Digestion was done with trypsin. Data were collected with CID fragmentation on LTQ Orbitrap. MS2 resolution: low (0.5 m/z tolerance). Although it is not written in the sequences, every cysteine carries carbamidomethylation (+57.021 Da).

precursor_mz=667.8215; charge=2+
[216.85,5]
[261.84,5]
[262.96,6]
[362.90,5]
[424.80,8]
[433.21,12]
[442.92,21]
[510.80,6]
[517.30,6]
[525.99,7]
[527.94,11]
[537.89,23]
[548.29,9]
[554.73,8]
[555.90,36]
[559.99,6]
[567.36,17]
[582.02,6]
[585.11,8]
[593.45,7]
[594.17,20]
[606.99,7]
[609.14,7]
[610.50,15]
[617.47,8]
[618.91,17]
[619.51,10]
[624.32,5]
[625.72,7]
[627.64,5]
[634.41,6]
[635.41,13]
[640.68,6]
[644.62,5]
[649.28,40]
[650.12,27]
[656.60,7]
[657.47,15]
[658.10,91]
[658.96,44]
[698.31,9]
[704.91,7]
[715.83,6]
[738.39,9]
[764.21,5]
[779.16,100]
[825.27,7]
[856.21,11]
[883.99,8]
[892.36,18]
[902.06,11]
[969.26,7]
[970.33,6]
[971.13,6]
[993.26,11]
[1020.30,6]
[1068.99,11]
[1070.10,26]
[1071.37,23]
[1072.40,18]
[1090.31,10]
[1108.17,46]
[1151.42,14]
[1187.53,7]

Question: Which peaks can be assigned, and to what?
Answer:
y(3) +ERE	433.21
y(5) +AD	618.91
y(6) +C	779.16
y(7) +I	892.36
y(8) +T	993.26
y(9) +D	1108.17
y(9) 2+	554.73
b(4)	442.92
b(5) +I	555.90
b(8) +CAD	902.06
b(10) +ER	1187.53
b(10) 2+	594.17
y(9)-H2O	1090.31

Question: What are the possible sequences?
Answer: ILDTICADERE
Estimated probability: 0.99

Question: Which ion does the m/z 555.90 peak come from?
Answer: The identity of the m/z 555.90 peak is b(5): the first 5 residues (ILDTI), charge 1+.